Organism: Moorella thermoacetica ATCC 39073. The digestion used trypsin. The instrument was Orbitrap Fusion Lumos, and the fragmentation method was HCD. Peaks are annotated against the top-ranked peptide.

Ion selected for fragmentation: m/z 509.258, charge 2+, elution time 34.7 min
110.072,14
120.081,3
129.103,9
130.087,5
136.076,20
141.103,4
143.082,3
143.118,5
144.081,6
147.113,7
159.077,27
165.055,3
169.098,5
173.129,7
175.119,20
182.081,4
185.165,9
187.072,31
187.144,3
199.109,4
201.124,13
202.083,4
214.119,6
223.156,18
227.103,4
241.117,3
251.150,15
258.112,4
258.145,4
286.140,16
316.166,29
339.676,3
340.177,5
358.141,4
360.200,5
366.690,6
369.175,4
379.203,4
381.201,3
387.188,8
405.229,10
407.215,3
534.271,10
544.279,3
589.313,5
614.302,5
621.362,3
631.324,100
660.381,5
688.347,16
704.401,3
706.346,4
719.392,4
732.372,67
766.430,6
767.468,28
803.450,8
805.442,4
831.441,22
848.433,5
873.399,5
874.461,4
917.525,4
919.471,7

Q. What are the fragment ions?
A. 159.077 = a2, 173.129 = int VT-CO, 175.119 = y1, 187.072 = b2, 199.109 = int TP, 201.124 = int VT, 227.103 = int PE, 258.145 = a3, 286.140 = b3, 316.166 = y5^2+, 358.141 = int PEM, 366.690 = y6^2+, 369.175 = b4-H2O, 387.188 = b4, 405.229 = y3, 407.215 = y7-H2O^2+, 534.271 = y4, 614.302 = y5-NH3, 631.324 = y5, 732.372 = y6, 831.441 = y7

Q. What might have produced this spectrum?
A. DAVTPEMVR, 99%

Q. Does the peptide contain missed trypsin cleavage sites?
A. Zero.

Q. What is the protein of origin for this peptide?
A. Malate dehydrogenase (Oxaloacetate decarboxylating) (Moth_0401, Q2RLF4), residues 264 to 272; it is shared, with other genes numbering 3.